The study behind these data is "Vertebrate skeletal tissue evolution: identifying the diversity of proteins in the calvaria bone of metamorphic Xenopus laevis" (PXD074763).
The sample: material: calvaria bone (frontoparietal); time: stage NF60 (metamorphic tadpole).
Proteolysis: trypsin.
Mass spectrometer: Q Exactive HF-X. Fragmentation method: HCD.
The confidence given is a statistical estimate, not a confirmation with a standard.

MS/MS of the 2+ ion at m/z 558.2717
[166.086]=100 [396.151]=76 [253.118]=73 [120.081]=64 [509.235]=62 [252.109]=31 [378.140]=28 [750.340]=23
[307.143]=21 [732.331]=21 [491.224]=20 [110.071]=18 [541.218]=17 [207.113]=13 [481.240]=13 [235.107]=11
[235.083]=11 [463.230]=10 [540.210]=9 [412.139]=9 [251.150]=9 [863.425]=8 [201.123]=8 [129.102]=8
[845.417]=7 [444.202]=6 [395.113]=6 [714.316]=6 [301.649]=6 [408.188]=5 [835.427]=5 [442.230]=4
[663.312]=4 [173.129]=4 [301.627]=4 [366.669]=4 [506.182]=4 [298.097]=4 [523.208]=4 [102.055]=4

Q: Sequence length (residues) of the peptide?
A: 10 residues long.

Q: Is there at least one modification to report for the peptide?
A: None.

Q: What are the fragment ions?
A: [(166.09, "y1"), (253.12, "y2"), (396.15, "b3"), (509.24, "b4"), (663.31, "b6"), (750.34, "b7"), (863.43, "b8"), (235.11, "y2-18"), (378.14, "b3-18"), (491.22, "b4-18"), (732.33, "b7-18"), (366.67, "b7-18^2"), (845.42, "b8-18"), (102.06, "a1"), (481.24, "a4"), (835.43, "a8"), (173.13, "internal-SL-28"), (201.12, "internal-SL"), (251.15, "internal-HL"), (442.23, "internal-PGSLS"), (110.07, "immonium H"), (120.08, "immonium F")]

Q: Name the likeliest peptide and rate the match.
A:
1. EEHLPGSLSF	0.99

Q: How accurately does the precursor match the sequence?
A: The computed m/z is 558.2720; the error is therefore -0.6 ppm.

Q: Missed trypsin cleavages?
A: No site was missed.